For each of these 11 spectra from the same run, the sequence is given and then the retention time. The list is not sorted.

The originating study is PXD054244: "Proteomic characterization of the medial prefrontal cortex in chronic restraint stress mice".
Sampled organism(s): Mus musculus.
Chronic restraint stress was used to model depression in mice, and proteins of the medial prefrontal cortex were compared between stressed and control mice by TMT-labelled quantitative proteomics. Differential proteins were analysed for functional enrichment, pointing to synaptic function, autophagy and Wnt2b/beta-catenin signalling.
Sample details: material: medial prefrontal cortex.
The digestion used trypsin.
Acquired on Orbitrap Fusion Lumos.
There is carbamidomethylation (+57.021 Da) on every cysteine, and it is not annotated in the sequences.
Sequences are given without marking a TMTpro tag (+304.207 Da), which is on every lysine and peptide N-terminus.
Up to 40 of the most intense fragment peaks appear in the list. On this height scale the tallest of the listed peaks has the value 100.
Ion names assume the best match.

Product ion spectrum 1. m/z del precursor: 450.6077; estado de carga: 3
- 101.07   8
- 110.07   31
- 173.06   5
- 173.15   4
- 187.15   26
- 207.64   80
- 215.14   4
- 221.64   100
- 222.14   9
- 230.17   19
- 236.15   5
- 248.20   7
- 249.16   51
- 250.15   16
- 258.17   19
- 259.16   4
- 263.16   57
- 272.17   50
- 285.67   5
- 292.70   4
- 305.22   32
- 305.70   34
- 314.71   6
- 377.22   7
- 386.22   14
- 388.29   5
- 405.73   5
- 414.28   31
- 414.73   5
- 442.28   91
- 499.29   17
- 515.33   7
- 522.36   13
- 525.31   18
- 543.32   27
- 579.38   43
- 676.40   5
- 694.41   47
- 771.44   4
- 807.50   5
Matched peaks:
522.36: y2
579.38: y3
694.41: y4
807.50: y5
442.28: b1
221.64: b1^2
543.32: b2
272.17: b2^2
771.44: b4
386.22: b4^2
414.73: b5^2
676.40: y4-H2O
525.31: b2-H2O
263.16: b2-H2O^2
377.22: b4-H2O^2
405.73: b5-H2O^2
414.28: a1
515.33: a2
173.06: int(DG)
187.15: int(TL-CO)
215.14: int(TL)
110.07: immonium H
305.22: cleaved tag
Best hit: HTLDGAK (confident)
Elution time: 21.6 minutes

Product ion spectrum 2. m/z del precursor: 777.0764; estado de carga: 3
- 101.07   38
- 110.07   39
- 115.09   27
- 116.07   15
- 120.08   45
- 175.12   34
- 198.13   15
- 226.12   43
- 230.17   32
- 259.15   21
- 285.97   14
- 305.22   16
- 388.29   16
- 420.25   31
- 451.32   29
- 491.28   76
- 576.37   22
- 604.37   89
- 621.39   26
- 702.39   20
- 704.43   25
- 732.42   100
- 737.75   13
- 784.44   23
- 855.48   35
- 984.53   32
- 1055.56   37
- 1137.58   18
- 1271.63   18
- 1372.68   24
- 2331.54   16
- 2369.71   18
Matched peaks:
175.12: y1
784.44: y6
855.48: y7
984.53: y8
1055.56: y9
1271.63: y11
1372.68: y12
420.25: b1
491.28: b2
604.37: b3
732.42: b4
259.15: y2-NH3
576.37: a3
704.43: a4
198.13: int(QP-CO)
226.12: int(QP)
101.07: immonium Q
120.08: immonium F
305.22: cleaved tag
Best hit: DALQPQTTDAEATIFFTR (confident)
Elution time: 49.2 minutes

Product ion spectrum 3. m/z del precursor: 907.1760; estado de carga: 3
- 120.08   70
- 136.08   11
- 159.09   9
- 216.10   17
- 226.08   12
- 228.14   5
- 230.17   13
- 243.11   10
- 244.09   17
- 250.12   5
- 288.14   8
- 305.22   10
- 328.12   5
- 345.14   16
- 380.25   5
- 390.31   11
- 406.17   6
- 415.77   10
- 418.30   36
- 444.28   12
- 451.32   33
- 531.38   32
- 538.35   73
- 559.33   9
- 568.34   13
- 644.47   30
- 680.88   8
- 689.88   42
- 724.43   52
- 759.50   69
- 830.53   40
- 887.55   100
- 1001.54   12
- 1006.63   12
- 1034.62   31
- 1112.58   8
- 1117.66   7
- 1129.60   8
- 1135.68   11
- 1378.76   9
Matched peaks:
451.32: y1
538.35: y2
724.43: y3
1001.54: y5
1129.60: y6
418.30: b1
531.38: b2
644.47: b3
759.50: b4
830.53: b5
887.55: b6
1034.62: b7
1135.68: b8
1378.76: b10
1112.58: y6-NH3
1117.66: b8-H2O
390.31: a1
1006.63: a7
216.10: int(TN)
226.08: int(NE-H2O)
228.14: int(VQ)
243.11: int(QN)
244.09: int(NE)
345.14: int(TNE)
406.17: int(QNY)
120.08: immonium F
136.08: immonium Y
159.09: immonium W
305.22: cleaved tag
Best hit: ILLDAGFTNELVQNYWSK (confident)
Elution time: 59.5 minutes

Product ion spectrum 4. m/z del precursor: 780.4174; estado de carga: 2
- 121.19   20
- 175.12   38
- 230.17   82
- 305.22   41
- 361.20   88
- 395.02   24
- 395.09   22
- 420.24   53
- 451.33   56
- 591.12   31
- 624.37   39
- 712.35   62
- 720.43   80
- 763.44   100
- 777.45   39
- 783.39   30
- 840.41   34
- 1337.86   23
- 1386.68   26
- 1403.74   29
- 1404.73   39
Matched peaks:
451.33: y1
720.43: y4
777.45: y5
420.24: b1
712.35: b3
783.39: b4
840.41: b5
305.22: cleaved tag
Best hit: DYEAGPGDK (confident)
Elution time: 25.6 minutes

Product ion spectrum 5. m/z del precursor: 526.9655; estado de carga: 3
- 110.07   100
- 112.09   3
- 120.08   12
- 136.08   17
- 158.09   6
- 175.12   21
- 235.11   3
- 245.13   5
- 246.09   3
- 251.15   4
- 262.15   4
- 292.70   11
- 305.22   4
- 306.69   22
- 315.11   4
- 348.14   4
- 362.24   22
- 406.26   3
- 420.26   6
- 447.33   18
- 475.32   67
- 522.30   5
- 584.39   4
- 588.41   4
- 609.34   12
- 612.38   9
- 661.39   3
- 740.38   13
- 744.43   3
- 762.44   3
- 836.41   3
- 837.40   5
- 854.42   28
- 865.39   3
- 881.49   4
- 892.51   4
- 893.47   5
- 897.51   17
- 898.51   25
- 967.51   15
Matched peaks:
175.12: y1
262.15: y2
522.30: y4
609.34: y5
740.38: y6
854.42: y7
967.51: y8
362.24: b1
475.32: b2
612.38: b3
306.69: b3^2
420.26: b5^2
158.09: y1-NH3
245.13: y2-NH3
836.41: y7-H2O
837.40: y7-NH3
447.33: a2
584.39: a3
235.11: int(SF)
246.09: int(NM)
251.15: int(LH)
110.07: immonium H
112.09: immonium R-NH3
120.08: immonium F
305.22: cleaved tag
Best hit: GLHLNMSFISR (confident)
Elution time: 42.1 minutes

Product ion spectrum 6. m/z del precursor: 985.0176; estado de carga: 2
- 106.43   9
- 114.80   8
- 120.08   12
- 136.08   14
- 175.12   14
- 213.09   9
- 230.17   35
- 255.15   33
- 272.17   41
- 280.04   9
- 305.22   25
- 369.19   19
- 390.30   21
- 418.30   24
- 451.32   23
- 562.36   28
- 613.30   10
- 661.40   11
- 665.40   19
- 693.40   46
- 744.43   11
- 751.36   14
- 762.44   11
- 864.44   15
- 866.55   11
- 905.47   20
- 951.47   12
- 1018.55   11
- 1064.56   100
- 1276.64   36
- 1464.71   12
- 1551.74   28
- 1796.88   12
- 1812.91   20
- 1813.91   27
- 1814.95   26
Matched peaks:
175.12: y1
272.17: y2
751.36: y6
864.44: y7
951.47: y8
1064.56: y9
1276.64: y11
1464.71: y13
1551.74: y14
418.30: b1
562.36: b3
693.40: b4
905.47: b6
1018.55: b7
255.15: y2-NH3
369.19: y3-NH3
390.30: a1
665.40: a4
213.09: int(PD)
120.08: immonium F
305.22: cleaved tag
Best hit: LSGMPDLSLSFMNPR (confident)
Elution time: 56.6 minutes

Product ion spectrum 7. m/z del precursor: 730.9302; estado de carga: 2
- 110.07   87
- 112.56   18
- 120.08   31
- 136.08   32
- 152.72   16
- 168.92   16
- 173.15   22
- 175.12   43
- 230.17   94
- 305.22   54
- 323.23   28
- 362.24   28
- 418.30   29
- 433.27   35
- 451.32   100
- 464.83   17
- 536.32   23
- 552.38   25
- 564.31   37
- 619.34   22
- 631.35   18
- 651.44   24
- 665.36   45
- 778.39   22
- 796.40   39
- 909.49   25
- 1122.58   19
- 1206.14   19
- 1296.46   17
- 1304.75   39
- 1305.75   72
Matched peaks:
451.32: y1
362.24: b1
433.27: b2
564.31: b3
665.36: b4
796.40: b5
909.49: b6
778.39: b5-H2O
536.32: a3
305.22: cleaved tag
Best hit: GAMTMLTK (confident)
Elution time: 38.8 minutes

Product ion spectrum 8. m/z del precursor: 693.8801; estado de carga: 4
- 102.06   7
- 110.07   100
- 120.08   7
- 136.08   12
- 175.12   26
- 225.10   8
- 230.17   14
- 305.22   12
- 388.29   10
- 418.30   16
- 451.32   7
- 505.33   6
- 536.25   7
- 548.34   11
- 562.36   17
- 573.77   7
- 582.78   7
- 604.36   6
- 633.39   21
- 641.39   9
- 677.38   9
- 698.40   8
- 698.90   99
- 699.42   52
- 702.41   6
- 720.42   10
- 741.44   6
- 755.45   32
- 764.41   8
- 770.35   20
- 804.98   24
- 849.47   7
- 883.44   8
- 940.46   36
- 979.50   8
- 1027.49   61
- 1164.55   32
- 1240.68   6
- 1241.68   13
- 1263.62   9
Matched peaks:
175.12: y1
536.25: y4
770.35: y6
883.44: y7
940.46: y8
1027.49: y9
1164.55: y10
582.78: y10^2
1263.62: y11
418.30: b1
505.33: b2
562.36: b3
633.39: b4
720.42: b5
849.47: b6
641.39: b7^2
698.90: b8^2
755.45: b9^2
804.98: b10^2
573.77: y10-H2O^2
702.41: b5-H2O
225.10: int(HS)
548.34: int(KD)
677.38: int(EKD)
764.41: int(SEKD)
102.06: immonium E
110.07: immonium H
136.08: immonium Y
305.22: cleaved tag
Best hit: ISGASEKDIVHSGLAYTMER (confident)
Elution time: 39.6 minutes

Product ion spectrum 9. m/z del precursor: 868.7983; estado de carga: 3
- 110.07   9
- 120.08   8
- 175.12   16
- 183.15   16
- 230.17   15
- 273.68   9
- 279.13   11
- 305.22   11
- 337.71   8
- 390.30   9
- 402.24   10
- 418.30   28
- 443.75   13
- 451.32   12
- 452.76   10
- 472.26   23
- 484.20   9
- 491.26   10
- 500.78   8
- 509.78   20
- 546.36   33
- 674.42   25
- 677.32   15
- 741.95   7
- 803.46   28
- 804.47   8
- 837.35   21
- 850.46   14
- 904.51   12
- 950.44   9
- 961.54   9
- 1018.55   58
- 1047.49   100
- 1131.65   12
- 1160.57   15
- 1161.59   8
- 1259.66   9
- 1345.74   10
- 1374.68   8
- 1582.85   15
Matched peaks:
175.12: y1
491.26: y4
677.32: y6
837.35: y7
950.44: y8
1047.49: y9
1160.57: y10
1259.66: y11
1374.68: y12
418.30: b1
546.36: b2
674.42: b3
803.46: b4
904.51: b5
961.54: b6
1018.55: b7
1131.65: b8
1345.74: b10
390.30: a1
305.22: cleaved tag
Best hit: IQQETGGLVDVLPLCGETSQR (confident)
Elution time: 50.0 minutes

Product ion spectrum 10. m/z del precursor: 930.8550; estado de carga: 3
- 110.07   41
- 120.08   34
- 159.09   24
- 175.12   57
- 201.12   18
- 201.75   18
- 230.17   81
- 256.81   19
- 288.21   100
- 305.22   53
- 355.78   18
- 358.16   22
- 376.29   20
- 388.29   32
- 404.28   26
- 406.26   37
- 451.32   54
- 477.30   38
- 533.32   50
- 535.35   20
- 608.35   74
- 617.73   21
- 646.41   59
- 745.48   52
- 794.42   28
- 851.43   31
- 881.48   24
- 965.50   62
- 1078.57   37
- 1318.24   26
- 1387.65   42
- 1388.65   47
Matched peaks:
451.32: y1
406.26: b1
477.30: b2
608.35: b3
794.42: b4
851.43: b5
965.50: b6
1078.57: b7
159.09: immonium W
305.22: cleaved tag
Best hit: TAMWGNLLVTADNSKEK (fairly confident)
Elution time: 48.2 minutes

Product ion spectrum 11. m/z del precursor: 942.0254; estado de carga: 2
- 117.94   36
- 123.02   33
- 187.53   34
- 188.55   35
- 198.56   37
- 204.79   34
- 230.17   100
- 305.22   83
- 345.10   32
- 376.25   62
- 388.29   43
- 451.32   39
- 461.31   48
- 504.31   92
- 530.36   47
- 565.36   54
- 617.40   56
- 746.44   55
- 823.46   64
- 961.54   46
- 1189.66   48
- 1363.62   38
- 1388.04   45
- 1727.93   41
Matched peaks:
451.32: y1
565.36: y2
823.46: y4
376.25: b1
504.31: b2
617.40: b3
746.44: b4
961.54: b6
1189.66: b8
305.22: cleaved tag
Best hit: AQLEQSVEENK (confident)
Elution time: 32.8 minutes